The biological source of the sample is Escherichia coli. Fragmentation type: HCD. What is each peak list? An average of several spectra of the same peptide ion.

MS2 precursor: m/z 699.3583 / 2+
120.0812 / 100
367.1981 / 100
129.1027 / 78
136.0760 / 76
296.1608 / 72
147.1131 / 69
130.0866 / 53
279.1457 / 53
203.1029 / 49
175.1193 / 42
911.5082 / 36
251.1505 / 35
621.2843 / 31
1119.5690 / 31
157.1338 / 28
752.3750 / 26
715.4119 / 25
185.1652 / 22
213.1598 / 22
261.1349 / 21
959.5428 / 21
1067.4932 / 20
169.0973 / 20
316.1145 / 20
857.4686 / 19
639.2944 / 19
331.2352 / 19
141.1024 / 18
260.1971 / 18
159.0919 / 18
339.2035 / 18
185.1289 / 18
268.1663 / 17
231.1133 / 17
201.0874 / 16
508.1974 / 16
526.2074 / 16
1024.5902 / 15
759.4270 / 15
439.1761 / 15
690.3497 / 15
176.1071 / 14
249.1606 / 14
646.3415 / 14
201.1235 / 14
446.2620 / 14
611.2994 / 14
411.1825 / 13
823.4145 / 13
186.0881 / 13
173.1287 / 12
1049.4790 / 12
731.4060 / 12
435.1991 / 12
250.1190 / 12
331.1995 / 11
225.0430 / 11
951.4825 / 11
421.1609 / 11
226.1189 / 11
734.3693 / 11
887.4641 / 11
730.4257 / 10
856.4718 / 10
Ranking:
  [+27.9949]-IHC[+57.0215]SILAEDAIK (very high)
Formula: C60H100N16O20S | Share of listed intensity explained: 42% | Backbone bonds with an ion: 10 of 11 | Protein match: Iron-sulfur cluster assembly scaffold protein IscU (iscU, P0ACD4) | Protein positions: 104-115
Fragment matches: {"y1": 147.11, "y2": 260.20, "y3": 331.24, "y4": 446.26, "y6": 646.34, "y7": 759.43, "y9": 959.54, "y10": 1119.57, "b2": 279.15, "b3": 439.18, "b4": 526.21, "b5": 639.29, "b6": 752.38, "b7": 823.41, "b9": 1067.49, "y1-H2O": 129.10, "y1-NH3": 130.09, "b2-H2O": 261.13, "b4-H2O": 508.20, "b5-H2O": 621.28, "b6-H2O": 734.37, "b9-H2O": 1049.48, "a2": 251.15, "a3": 411.18, "a5": 611.30, "precursor-H2O++": 690.35, "AED internal": 316.11}